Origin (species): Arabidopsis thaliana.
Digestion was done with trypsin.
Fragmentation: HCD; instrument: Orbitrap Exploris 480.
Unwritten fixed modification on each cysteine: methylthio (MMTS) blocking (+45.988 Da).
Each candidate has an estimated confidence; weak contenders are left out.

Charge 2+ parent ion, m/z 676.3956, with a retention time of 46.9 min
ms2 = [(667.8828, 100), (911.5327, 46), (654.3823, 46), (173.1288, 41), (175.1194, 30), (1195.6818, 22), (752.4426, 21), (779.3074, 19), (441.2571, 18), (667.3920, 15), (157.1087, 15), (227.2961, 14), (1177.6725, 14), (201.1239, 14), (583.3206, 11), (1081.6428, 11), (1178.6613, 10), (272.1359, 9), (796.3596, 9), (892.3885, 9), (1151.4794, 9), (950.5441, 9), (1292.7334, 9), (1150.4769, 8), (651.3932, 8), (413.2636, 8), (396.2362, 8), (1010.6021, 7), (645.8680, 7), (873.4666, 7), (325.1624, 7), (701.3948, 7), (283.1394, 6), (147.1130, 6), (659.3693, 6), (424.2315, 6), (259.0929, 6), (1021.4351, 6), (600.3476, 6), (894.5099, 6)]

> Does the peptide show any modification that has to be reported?
No, there is none to report.

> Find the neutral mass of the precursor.
It comes to 1350.777 Da, via (m/z − 1.00728) × 2.

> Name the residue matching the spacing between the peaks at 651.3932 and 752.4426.
The match is threonine (T): gap 101.0494, residue mass 101.0477.

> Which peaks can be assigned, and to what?
175.1194: y_1, 600.3476: y_5, 701.3948: y_6, 911.5327: y_8, 1010.6021: y_9, 1081.6428: y_10, 1195.6818: y_11, 441.2571: b_4, 651.3932: b_6, 752.4426: b_7, 950.5441: b_9, 1177.6725: b_11, 157.1087: y_1-H2O, 272.1359: y_2-NH3, 583.3206: y_5-NH3, 894.5099: y_8-NH3, 1178.6613: y_11-NH3, 325.1624: b_3-NH3, 424.2315: b_4-NH3, 413.2636: a_4, 667.3920: p-H2O^2, 667.8828: p-NH3^2

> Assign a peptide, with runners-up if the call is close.
RNAVPITPTLNR (99%)

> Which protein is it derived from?
Alpha-S2-casein (CSN1S2, P02663, Bos taurus), residues 129 to 140.

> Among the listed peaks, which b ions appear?
b4, b6, b7, b9 and b11.